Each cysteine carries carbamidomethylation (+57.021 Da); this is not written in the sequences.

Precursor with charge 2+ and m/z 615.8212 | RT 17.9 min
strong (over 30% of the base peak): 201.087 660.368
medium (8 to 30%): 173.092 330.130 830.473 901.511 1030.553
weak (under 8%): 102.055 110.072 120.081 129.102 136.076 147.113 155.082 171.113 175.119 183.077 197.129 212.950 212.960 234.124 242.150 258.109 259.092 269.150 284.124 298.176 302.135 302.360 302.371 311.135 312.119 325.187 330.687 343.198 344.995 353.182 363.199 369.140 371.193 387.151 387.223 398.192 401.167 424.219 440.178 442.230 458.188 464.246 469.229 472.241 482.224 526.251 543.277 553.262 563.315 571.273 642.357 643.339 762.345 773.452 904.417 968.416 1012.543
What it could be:
- AEEAGLPVTSTR (confidence 99%)
PTMs: none
Precursor mass error: +2.2 ppm
Measured neutral mass: 1229.628 Da
Order not fixed by the main ion series: A1-E2, S10-T11
Peak labels:
ion	m/z
y1 +R	175.119
y3 +ST	363.199
y4 +T	464.246
y5 +V	563.315
y6 +P	660.368
y6 2+	330.687
y7 +L	773.452
y8 +G	830.473
y9 +A	901.511
y10 +E	1030.553
b2 +AE	201.087
b3 +E	330.130
b4 +A	401.167
b5 +G	458.188
b6 +L	571.273
y6-H2O	642.357
y6-NH3	643.339
y10-H2O	1012.543
b2-H2O	183.077
b3-H2O	312.119
b5-H2O	440.178
b6-H2O	553.262
a2	173.092
a3	302.135
a6	543.277
internal-GL	171.113
internal-PV	197.129
internal-AGL	242.150
internal-EAG	258.109
internal-EE	259.092
internal-PVT	298.176
internal-EAGL	371.193
internal-EEAG	387.151
Imm-E	102.055

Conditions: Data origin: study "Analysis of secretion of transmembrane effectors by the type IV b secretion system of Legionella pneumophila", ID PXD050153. The sample under study is from Legionella pneumophila. The protease here was trypsin. The mass spectrometer used was Q Exactive, with HCD as the fragmentation method.